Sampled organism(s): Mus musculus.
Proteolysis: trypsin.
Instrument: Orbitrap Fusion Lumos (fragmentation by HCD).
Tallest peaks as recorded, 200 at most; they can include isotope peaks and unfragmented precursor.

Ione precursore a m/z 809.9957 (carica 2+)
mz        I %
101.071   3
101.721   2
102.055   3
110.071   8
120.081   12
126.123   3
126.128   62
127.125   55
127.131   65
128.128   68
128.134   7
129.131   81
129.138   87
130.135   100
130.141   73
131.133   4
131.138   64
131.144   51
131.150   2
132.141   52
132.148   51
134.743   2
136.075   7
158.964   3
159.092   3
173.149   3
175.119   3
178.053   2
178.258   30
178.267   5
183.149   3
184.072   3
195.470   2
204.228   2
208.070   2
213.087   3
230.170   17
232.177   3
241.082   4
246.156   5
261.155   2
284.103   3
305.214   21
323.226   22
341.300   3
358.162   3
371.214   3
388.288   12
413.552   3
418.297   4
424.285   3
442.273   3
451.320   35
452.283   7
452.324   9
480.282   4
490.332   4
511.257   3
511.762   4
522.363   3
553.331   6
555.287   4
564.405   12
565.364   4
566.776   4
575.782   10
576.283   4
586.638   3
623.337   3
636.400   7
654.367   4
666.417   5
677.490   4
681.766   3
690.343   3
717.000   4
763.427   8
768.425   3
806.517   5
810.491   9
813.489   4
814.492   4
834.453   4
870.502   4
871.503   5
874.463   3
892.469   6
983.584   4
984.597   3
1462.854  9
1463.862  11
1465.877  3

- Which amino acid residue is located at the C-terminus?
  K (lysine).

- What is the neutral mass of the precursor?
  First m/z − 1.00728, then × 2: 1617.977 Da.

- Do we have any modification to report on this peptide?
  Yes, it is modified: a TMTpro tag on the N-terminus and a TMTpro tag on K9.

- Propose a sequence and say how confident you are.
  [TMTpro]-FTLFGIANK[TMTpro]
Confidence in the match: 99%

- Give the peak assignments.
  130.135 (reporter ion); 129.138 (reporter ion); 129.131 (reporter ion); 130.141 (reporter ion); 128.128 (reporter ion); 127.131 (reporter ion); 131.138 (reporter ion); 126.128 (reporter ion); 127.125 (reporter ion); 132.141 (reporter ion); 131.144 (reporter ion); 132.148 (reporter ion); 451.320 (y1); 305.214 (intact tag); 120.081 (imm(F)); 452.324 (y1 13C); 128.134 (reporter ion); 636.400 (y3); 452.283 (b1); 553.331 (b2); 806.517 (y5); 666.417 (b3); 131.133 (reporter ion); 813.489 (b4); 814.492 (b4 13C); 870.502 (b5); 565.364 (y2); 983.584 (b6); 126.123 (reporter ion); 424.285 (a1); 131.150 (reporter ion)

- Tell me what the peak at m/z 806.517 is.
  m/z: 806.517 | Ion: y5 | Description: the last 5 residues (GIANK), charge 1+

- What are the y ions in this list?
  y1, y2, y3 and y5.